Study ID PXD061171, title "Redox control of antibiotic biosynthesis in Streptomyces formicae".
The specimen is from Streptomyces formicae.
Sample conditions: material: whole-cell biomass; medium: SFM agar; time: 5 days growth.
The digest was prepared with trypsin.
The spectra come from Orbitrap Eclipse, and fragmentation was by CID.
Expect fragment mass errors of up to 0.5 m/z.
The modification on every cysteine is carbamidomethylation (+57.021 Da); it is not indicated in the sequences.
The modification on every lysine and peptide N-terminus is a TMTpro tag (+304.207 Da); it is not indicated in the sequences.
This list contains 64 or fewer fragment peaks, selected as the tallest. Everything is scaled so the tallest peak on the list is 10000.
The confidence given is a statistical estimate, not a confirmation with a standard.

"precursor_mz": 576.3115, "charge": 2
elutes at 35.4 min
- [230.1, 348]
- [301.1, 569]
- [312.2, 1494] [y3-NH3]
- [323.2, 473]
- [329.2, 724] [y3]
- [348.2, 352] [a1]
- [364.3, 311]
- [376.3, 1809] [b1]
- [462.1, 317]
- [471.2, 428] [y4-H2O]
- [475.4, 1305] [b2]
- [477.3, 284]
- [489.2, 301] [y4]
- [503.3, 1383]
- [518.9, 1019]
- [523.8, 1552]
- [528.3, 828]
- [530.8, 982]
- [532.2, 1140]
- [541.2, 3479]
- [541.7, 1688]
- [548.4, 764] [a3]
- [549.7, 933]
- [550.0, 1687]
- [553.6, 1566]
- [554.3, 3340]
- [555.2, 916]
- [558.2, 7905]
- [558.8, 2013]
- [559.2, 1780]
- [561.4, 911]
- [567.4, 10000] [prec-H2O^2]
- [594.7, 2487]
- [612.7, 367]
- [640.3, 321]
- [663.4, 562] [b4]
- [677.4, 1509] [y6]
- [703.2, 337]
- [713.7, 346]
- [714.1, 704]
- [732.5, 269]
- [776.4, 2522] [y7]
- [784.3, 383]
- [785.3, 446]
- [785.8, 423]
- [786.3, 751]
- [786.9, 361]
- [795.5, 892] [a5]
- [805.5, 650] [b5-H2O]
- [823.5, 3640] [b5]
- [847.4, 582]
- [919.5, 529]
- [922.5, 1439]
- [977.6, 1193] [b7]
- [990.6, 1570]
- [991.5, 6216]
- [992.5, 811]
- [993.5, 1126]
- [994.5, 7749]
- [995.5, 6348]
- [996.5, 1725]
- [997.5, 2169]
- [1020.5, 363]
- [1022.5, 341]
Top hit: AVTSCPGR
Conf.: firm, 99%
Mods: only the fixed ones | Calculated monoisotopic mass: 1150.6089 Da | Precursor mass error: -0.4 ppm | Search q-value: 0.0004 | Order taken from the database: T3-S4, P6-G7